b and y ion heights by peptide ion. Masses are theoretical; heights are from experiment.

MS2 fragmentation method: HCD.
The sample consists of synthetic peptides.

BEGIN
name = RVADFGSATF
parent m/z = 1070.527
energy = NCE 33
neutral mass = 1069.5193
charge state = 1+
No.	m/z (Th)	I(rel)	Annotation
1	256.177	2	b2
2	267.134	1	y2
3	327.214	5	b3
4	442.241	100	b4
5	589.309	4	b5
6	629.293	4	y6
7	646.331	3	b6
8	733.363	2	b7
9	804.400	3	b8
10	905.448	7	b9
END

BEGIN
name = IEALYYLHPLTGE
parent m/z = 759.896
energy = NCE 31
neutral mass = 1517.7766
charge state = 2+
No.	m/z (Th)	I(rel)	Annotation
1	148.060	15	y1
2	205.082	18	y2
3	243.134	95	b2
4	306.130	9	y3
5	314.171	100	b3
6	419.214	1	y4
7	427.255	9	b4
8	516.266	43	y5
9	546.772	2	y9^2
10	590.318	3	b5
11	653.325	20	y6
12	753.382	3	b6
13	766.409	13	y7
14	929.473	32	y8
15	1003.525	4	b8
16	1092.536	50	y9
17	1100.578	2	b9
18	1205.620	16	y10
19	1213.662	2	b10
20	1276.657	34	y11
21	1405.700	7	y12
END

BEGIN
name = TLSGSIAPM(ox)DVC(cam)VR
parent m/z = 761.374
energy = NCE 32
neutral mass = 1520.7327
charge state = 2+
No.	m/z (Th)	I(rel)	Annotation
1	175.119	5	y1
2	215.139	25	b2
3	274.187	2	y2
4	302.171	6	b3
5	359.193	2	b4
6	434.218	9	y3
7	446.225	7	b5
8	446.704	29	y7^2
9	482.223	7	y8^2
10	533.286	21	y4
11	559.309	2	b6
12	630.346	2	b7
13	648.313	6	y5
14	654.308	1	y12^2
15	795.349	3	y6
16	892.402	100	y7
17	963.439	60	y8
18	1076.523	15	y9
19	1163.555	7	y10
20	1220.576	9	y11
21	1307.608	26	y12
END

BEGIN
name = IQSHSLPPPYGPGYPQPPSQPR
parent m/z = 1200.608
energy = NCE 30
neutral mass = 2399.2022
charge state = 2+
No.	m/z (Th)	I(rel)	Annotation
1	466.241	8	b4
2	553.273	37	b5
3	666.357	61	b6
4	681.368	24	y6
5	819.407	23	y15^2
6	867.934	100	y16^2
7	906.479	16	y8
8	1080.037	5	y20^2
9	1223.617	7	y11
10	1280.638	6	y12
11	1540.754	8	y14
12	1637.807	14	y15
13	1734.860	69	y16
END

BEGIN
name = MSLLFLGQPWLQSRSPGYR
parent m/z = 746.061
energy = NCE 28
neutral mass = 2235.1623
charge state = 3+
No.	m/z (Th)	I(rel)	Annotation
1	175.119	3	y1
2	219.080	5	b2
3	332.164	13	b3
4	445.248	5	b4
5	592.316	2	b5
6	673.852	31	y11^2
7	737.881	8	y12^2
8	766.392	88	y13^2
9	822.934	64	y14^2
10	896.468	100	y15^2
11	953.010	35	y16^2
12	1009.552	10	y17^2
13	1053.068	11	y18^2
END

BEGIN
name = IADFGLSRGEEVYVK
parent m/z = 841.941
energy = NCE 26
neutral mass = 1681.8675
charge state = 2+
No.	m/z (Th)	I(rel)	Annotation
1	147.113	43	y1
2	246.181	40	y2
3	300.155	5	b3
4	409.245	31	y3
5	508.313	16	y4
6	588.288	27	b11^2
7	637.356	6	y5
8	637.822	22	b12^2
9	692.367	100	y12^2
10	719.354	23	b13^2
11	749.880	17	y13^2
12	768.888	5	b14^2
13	785.399	13	y14^2
14	823.420	5	y7
15	1046.526	6	b10
16	1175.569	28	b11
17	1236.658	6	y11
18	1274.638	47	b12
19	1437.701	30	b13
20	1536.769	24	b14
END

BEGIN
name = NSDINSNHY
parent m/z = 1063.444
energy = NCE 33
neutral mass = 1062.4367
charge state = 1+
No.	m/z (Th)	I(rel)	Annotation
1	202.082	32	b2
2	317.109	35	b3
3	319.140	100	y2
4	430.193	18	b4
5	433.183	34	y3
6	520.215	23	y4
7	544.236	9	b5
8	631.268	14	b6
9	634.258	50	y5
10	745.311	9	b7
11	747.342	37	y6
12	862.369	8	y7
13	882.370	45	b8
14	949.401	9	y8
END

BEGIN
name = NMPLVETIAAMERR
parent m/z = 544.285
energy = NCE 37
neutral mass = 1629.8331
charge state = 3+
No.	m/z (Th)	I(rel)	Annotation
1	175.119	28	y1
2	246.091	6	b2
3	331.220	12	y2
4	367.192	2	y6^2
5	423.734	2	y7^2
6	460.263	2	y3
7	474.258	16	y8^2
8	538.779	19	y9^2
9	588.314	55	y10^2
10	591.303	2	y4
11	644.856	40	y11^2
12	662.340	6	y5
13	693.382	100	y12^2
14	733.377	9	y6
15	947.509	5	y8
16	1076.552	4	y9
17	1175.620	4	y10
END

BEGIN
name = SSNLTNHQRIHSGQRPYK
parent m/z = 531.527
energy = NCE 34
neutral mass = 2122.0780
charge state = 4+
No.	m/z (Th)	I(rel)	Annotation
1	147.113	26	y1
2	175.071	34	b2
3	289.114	12	b3
4	402.198	9	b4
5	457.253	8	y11^3
6	486.754	14	y8^2
7	502.939	19	y12^3
8	540.954	24	y13^3
9	574.636	94	y14^3
10	612.331	68	y15^3
11	621.347	14	y10^2
12	650.345	100	y16^3
13	659.665	7	b17^3
14	679.356	55	y17^3
15	685.376	40	y11^2
16	753.905	19	y12^2
17	810.927	34	y13^2
18	861.451	43	y14^2
19	972.501	9	y8
END

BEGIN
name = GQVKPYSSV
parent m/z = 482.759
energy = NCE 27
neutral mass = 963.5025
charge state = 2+
No.	m/z (Th)	I(rel)	Annotation
1	118.086	46	y1
2	186.087	100	b2
3	205.118	63	y2
4	285.156	25	b3
5	292.150	7	y3
6	337.187	1	b6^2
7	380.703	1	b7^2
8	390.219	2	y7^2
9	413.251	3	b4
10	424.219	1	b8^2
11	454.248	1	y8^2
12	455.214	2	y4
13	510.303	1	b5
14	552.266	45	y5
15	673.367	23	b6
16	680.361	61	y6
17	760.399	43	b7
18	779.430	96	y7
19	847.431	50	b8
END

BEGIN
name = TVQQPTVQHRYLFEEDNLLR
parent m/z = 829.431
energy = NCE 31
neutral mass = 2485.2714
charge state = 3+
No.	m/z (Th)	I(rel)	Annotation
1	175.119	5	y1
2	201.123	13	b2
3	288.203	1	y2
4	329.182	13	b3
5	401.287	1	y3
6	457.241	4	b4
7	515.330	13	y4
8	630.357	2	y5
9	669.849	1	b11^2
10	726.391	1	b12^2
11	734.383	3	y11^2
12	759.400	3	y6
13	802.913	6	y12^2
14	866.942	7	y13^2
15	888.442	2	y7
16	916.476	3	y14^2
17	928.968	1	b15^2
18	967.000	5	y15^2
19	986.482	1	b16^2
20	1015.526	100	y16^2
21	1035.510	4	y8
22	1079.556	18	y17^2
23	1143.585	18	y18^2
24	1148.595	1	y9
25	1856.929	1	b15
END

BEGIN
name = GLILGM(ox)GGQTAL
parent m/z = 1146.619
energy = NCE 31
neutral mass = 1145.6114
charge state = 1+
No.	m/z (Th)	I(rel)	Annotation
1	171.113	11	b2
2	284.197	100	b3
3	304.187	12	y3
4	397.281	19	b4
5	432.245	15	y4
6	454.302	43	b5
7	601.338	45	b6
8	658.359	15	b7
9	693.324	39	y7
10	715.381	13	b8
11	750.345	59	y8
12	843.439	28	b9
13	863.429	44	y9
14	944.487	31	b10
15	976.513	13	y10
16	1015.524	15	b11
END